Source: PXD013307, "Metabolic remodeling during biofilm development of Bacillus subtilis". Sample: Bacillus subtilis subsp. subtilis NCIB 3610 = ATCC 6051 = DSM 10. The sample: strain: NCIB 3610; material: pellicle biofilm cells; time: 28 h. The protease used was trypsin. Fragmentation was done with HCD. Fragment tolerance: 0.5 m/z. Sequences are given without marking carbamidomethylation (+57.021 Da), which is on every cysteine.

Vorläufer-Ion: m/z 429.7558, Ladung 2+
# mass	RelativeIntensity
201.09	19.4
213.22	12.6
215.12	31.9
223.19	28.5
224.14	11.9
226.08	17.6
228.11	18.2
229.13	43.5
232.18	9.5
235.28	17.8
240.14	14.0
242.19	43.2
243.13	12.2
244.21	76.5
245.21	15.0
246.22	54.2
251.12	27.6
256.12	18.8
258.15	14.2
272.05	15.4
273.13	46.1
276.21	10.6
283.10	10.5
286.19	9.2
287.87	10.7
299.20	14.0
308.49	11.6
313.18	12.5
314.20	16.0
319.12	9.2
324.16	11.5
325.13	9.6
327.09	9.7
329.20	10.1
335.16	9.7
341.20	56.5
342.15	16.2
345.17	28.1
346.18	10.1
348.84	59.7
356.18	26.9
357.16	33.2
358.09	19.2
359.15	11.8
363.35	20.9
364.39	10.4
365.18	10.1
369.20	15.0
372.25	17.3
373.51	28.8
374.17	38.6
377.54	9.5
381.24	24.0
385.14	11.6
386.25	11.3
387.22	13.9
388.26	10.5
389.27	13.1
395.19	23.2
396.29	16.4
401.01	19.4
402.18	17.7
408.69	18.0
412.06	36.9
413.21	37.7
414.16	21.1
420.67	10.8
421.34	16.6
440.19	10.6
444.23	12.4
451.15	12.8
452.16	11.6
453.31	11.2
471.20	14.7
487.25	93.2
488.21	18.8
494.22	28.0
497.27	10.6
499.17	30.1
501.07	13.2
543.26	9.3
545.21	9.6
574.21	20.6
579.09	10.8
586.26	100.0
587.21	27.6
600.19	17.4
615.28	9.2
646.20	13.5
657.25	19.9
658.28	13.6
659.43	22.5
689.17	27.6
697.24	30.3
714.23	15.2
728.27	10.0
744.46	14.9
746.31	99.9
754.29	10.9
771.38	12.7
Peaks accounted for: 244.21 y4^2, 246.22 y2, 256.12 b3-17, 273.13 b3, 372.25 b4, 374.17 y3, 420.67 parent-18^2, 487.25 y4, 488.21 y4 M+1, 586.26 y5, 587.21 y5 M+1, 771.38 y7
Peptide: SGQVLQVK, probability 98%
Chemical formula: C37H67N11O12 | Theoretical neutral mass: 857.4971 Da | From protein: Septum site-determining protein MinC (minC, Q01463) | Location: 114-121 | Precursor neutral mass: 857.497 Da